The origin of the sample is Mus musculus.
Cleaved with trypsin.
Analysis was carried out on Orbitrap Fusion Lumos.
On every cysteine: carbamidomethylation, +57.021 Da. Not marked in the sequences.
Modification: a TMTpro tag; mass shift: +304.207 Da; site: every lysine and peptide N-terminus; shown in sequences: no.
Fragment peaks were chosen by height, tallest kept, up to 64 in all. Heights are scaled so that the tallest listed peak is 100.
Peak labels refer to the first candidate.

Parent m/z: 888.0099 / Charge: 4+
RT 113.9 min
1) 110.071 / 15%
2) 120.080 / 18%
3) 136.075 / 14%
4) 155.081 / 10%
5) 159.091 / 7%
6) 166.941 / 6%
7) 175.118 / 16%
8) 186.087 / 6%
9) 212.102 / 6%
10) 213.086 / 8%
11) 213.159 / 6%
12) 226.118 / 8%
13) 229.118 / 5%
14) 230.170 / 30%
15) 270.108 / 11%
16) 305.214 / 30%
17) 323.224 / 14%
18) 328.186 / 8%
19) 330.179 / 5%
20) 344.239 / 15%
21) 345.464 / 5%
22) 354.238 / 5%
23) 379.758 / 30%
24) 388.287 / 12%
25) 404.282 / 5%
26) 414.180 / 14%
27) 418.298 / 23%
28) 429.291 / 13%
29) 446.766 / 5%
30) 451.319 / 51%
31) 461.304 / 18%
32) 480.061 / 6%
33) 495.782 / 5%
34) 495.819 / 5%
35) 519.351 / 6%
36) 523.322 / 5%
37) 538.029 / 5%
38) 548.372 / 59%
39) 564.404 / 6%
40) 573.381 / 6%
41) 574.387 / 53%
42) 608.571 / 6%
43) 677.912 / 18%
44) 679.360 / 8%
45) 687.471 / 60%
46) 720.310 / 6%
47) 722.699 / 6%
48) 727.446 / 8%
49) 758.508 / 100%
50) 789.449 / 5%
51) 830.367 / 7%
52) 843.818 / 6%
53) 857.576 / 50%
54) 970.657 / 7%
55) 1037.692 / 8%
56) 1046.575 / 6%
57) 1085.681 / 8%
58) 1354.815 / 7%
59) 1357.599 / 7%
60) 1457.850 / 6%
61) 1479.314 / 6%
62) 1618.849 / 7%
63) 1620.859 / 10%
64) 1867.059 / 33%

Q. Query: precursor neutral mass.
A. Result 3548.010 Da; calc: (m/z − 1.00728) × 4.

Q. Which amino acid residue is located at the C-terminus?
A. Residue: lysine (K).

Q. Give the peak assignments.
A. y1 = 451.319, y2 = 548.372, y4 = 1037.692, y4^2 = 519.351, y7 = 1354.815, y7^2 = 677.912, y8^2 = 727.446, y12 = 1867.059, b2 = 461.304, b3 = 574.387, b4 = 687.471, b5 = 758.508, b6 = 857.576, b7 = 970.657, b8 = 1085.681, b12 = 1457.850, y24-H2O^2 = 1479.314, internal-PG = 155.081, internal-DP = 213.086, internal-VL = 213.159, internal-PGA = 226.118, internal-LD = 229.118, internal-DPG = 270.108, internal-VLD = 328.186, internal-PGMQ = 414.180, whole tag = 305.214

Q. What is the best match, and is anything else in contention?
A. GVLIAVLDTGVDPGAPGMQVTTDGKPK
Confidence: confident, 99%

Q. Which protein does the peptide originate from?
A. Tripeptidyl-peptidase 2 (Tpp2, Q64514), residues 37 to 63; number of other genes with the same peptide: 2.